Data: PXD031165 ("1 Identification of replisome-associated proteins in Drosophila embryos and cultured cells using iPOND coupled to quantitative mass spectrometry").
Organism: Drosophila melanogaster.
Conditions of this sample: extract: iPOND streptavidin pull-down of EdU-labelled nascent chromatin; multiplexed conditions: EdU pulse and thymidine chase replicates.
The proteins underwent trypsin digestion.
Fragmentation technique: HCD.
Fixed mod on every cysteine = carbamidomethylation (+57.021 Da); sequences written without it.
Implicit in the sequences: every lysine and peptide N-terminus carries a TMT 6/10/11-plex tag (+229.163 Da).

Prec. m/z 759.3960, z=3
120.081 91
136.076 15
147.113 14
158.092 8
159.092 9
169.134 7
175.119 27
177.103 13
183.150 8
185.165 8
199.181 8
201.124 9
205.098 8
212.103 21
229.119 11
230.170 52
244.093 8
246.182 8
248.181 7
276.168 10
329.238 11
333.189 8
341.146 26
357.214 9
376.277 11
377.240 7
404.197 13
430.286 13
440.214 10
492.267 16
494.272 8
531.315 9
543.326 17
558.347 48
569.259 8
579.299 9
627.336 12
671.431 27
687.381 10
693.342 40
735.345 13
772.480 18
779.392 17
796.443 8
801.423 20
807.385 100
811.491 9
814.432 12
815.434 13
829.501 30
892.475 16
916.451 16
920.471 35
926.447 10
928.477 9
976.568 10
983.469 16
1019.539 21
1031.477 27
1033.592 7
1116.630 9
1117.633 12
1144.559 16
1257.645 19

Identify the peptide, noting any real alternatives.
  FDSNNLVLIDDNGSPLGTR	99%

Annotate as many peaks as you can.
y1: 175.119
y2: 276.168
y3: 333.189
y5: 543.326
y7: 687.381
y8: 801.423
y9: 916.451
y10: 1031.477
y11: 1144.559
y12: 1257.645
b1: 377.240
b2: 492.267
b3: 579.299
b4: 693.342
b5: 807.385
b6: 920.471
b7: 1019.539
y1-NH3: 158.092
a5: 779.392
a6: 892.475
int(ID-CO): 201.124
int(ID): 229.119
F immonium: 120.081
whole tag: 230.170

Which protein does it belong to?
Large ribosomal subunit protein uL14m (mRpL14, Q9W4Z2), residues 108 to 126.

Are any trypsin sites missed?
Count: 0.